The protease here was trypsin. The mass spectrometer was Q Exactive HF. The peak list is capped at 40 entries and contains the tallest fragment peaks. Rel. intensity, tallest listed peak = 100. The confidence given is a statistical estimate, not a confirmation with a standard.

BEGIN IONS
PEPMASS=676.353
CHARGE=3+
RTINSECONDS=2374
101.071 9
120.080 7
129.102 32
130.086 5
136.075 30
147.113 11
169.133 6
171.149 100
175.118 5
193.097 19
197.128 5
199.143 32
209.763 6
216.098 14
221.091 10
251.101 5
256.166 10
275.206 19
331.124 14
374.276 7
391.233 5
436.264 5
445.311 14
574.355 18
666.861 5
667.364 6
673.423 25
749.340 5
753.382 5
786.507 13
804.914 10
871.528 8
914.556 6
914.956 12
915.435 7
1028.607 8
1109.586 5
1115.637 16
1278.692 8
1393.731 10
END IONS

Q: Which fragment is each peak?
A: 147.11 -> y1 +K | 275.21 -> y2 +K | 374.28 -> y3 +V | 445.31 -> y4 +A | 574.36 -> y5 +E | 673.42 -> y6 +V | 786.51 -> y7 +I | 914.56 -> y8 +Q | 1028.61 -> y9 +N | 1115.64 -> y10 +S | 1278.69 -> y11 +Y | 1393.73 -> y12 +D | 804.91 -> y14++ +SQ | 914.96 -> y16++ +GY | 199.14 -> b2 +VV | 256.17 -> b3 +G | 749.34 -> b7 | 129.10 -> y1-H2O | 130.09 -> y1-NH3 | 171.15 -> a2 | 193.10 -> internal-GY-CO | 216.10 -> internal-SQ | 221.09 -> internal-GY | 251.10 -> internal-YS | 331.12 -> internal-SQD | 101.07 -> imm(Q) | 136.08 -> imm(Y)

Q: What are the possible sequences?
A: VVGYSQDYSNQIVEAVKK
ID confidence: near certain, 99%

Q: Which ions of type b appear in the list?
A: b2, b3 and b7.

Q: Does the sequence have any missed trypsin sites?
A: 1; cleavage was missed after K17.

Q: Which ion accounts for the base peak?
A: The peak at m/z 171.149 is assigned to a2, which represents the first 2 residues (VV), charge 1+, minus CO.

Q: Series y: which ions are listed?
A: y1, y2, y3, y4, y5, y6, y7, y8, y9, y10, y11, y12, y14 and y16.